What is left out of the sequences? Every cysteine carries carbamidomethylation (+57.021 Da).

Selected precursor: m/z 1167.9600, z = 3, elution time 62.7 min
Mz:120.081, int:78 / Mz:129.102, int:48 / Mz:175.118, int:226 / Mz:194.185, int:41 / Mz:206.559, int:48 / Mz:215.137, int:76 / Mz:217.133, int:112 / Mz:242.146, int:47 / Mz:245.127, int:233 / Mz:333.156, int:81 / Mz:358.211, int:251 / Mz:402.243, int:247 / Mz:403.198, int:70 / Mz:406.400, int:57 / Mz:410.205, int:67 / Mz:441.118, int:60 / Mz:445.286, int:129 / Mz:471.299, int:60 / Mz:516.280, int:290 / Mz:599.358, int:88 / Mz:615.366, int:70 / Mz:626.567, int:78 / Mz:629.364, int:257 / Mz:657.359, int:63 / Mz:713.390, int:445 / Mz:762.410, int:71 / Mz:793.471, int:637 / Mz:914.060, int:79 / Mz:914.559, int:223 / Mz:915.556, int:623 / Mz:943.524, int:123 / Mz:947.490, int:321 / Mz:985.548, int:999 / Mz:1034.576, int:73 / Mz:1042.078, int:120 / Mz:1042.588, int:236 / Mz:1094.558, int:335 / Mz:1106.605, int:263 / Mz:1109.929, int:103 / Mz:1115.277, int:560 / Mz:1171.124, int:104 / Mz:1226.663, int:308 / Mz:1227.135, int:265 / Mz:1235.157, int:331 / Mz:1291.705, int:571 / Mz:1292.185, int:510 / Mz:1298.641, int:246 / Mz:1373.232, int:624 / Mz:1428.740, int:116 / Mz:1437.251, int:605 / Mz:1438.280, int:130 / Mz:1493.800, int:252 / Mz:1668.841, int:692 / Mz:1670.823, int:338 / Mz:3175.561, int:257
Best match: ASPFLLQYIQEEIPNYRNAVIVAKSPDAAKR (very high, 99%)
Modified residues: none
Elemental formula: C159H253N43O46
Intensity explained: 52%
Bonds covered: 16 of 30
From protein: Phosphoribosyl pyrophosphate synthase-associated protein 1 (PRPSAP1, Q14558)
Taxon: Homo sapiens
Precursor neutral mass: 3500.858 Da
Labelled peaks:
imm F: 120.08
y1: 175.12
int. PF-CO: 217.13
int. PF: 245.13
int. PFL: 358.21
b4: 403.20
y4: 445.29
b5: 516.28
b6: 629.36
y6: 657.36
int. PFLLQY: 762.41
y9: 943.52
y18++: 985.55
y19++: 1042.08
y10: 1042.59
y20++: 1106.61
y29+++: 1115.28
y21++: 1171.12
y22-NH3++: 1226.66
y22++: 1235.16
y23++: 1291.71
y24++: 1373.23
y25-NH3++: 1428.74
y25++: 1437.25
y26++: 1493.80

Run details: The material is from Homo sapiens. Enzyme used for proteolysis: trypsin. Dissociation method: HCD.